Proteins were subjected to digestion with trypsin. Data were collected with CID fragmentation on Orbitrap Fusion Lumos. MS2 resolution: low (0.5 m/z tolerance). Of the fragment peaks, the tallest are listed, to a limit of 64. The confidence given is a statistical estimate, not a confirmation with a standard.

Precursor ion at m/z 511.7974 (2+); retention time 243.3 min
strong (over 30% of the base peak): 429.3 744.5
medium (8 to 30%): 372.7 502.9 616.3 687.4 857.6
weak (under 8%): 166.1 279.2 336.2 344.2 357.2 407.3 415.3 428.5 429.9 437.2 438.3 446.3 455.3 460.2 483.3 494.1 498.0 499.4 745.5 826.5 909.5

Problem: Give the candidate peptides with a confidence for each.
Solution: [+229.1629]-C[+57.0215]LLAGLF - confident

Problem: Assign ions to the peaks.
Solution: 166.1: y1, 279.2: y2, 336.2: y3, 407.3: y4, 616.3: b3, 687.4: b4, 744.5: b5, 857.6: b6, 502.9: parent-H2O 2+, 745.5: b5 isotope

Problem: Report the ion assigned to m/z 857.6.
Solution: The peak at m/z 857.6 is the ion b6, which here means the first 6 residues (CLLAGL), charge 1+.

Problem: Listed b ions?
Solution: b3, b4, b5 and b6.